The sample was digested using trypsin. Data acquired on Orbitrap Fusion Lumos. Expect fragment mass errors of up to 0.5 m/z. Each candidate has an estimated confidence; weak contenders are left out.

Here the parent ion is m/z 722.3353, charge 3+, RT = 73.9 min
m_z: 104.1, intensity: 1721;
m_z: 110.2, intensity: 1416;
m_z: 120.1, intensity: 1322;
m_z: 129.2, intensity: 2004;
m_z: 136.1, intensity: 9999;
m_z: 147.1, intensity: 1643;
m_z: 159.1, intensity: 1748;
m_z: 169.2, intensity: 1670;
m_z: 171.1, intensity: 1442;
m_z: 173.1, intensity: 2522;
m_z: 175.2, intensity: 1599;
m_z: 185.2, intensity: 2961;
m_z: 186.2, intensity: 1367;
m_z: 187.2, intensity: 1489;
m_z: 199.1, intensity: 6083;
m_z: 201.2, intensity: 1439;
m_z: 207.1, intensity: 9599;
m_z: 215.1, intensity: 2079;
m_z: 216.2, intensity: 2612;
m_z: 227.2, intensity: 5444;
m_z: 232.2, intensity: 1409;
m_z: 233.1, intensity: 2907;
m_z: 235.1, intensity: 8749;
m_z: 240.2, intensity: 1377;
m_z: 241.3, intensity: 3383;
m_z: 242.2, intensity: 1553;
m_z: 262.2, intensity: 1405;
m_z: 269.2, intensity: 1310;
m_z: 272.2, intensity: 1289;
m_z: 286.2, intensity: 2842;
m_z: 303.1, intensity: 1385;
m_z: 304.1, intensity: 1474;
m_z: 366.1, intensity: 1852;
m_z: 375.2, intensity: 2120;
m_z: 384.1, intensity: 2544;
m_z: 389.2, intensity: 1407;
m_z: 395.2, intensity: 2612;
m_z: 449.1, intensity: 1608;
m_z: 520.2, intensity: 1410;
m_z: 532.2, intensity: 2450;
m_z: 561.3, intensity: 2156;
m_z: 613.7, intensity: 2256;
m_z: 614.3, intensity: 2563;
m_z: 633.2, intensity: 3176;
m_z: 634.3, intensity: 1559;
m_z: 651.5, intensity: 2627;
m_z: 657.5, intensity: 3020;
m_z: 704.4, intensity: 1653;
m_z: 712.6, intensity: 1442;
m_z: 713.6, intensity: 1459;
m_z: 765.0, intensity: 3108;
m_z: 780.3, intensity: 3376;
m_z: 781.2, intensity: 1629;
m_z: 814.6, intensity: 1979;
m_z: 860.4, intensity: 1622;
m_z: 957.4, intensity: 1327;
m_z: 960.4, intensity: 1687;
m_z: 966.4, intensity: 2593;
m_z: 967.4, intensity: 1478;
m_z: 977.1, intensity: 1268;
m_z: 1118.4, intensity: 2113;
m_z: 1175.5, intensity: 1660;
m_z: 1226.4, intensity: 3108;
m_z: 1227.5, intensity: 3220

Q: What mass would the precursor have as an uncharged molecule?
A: 2163.984 Da = 3 × (m/z − 1.00728).

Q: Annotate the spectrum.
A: 136.1 immonium Y | 207.1 a(2) | 235.1 b(2) | 780.3 y(6) | 633.2 y(5) | 765.0 y(12)^2 | 1226.4 y(9) | 657.5 y(10)^2 | 395.2 y(3) | 966.4 y(7) | 614.3 y(9)^2 | 532.2 y(4) | 814.6 y(13)^2 | 366.1 b(3) | 159.1 immonium W | 104.1 immonium M | 781.2 y(6) 13C | 449.1 b(4)-18 | 175.2 y(1) | 634.3 y(5) 13C | 110.2 immonium H | 520.2 b(5)-18 | 232.2 y(2) | 120.1 immonium F

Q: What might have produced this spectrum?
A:
  AYMTAVSQSPYWFTHYGR (0.99)

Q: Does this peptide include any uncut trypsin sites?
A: No.

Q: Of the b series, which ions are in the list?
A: b2 and b3.